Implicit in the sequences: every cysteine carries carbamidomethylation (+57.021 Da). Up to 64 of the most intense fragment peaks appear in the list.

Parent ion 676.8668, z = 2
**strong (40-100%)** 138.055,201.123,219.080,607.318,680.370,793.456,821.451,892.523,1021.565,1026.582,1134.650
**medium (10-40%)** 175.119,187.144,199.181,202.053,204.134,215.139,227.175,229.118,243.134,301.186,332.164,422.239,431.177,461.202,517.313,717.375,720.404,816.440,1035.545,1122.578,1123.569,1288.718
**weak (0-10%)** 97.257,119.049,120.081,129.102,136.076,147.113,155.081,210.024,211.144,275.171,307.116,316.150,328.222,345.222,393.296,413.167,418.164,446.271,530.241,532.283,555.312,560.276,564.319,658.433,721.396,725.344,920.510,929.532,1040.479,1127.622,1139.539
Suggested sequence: AM(+15.99)LEVLYATGLR (prob. 0.99)
Modified residues: oxidation on M2
Calculated mass: 1351.7170 Da
Mass error: +1.5 ppm
Intensity explained: 41%
Backbone bonds with an ion: 9 of 11
Ions assigned: y1 at 175.119, y3 at 345.222, y4 at 446.271, y5 at 517.313, y6 at 680.370, y7 at 793.456, y8 at 892.523, y9 at 1021.565, y10 at 1134.650, b2 at 219.080, b3 at 332.164, b4 at 461.202, b5 at 560.276, b2-CH4SO at 155.081, a5 at 532.283, immonium Y at 136.076

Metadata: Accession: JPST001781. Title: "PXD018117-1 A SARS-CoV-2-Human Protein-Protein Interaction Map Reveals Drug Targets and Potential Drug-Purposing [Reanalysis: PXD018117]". Tagged SARS-CoV-2 proteins expressed in human cells, affinity purified with interacting host proteins, digested and analysed by LC-MS/MS on a Q Exactive Plus; results processed with MaxQuant. Cleaved with trypsin. Instrument used: Q Exactive Plus.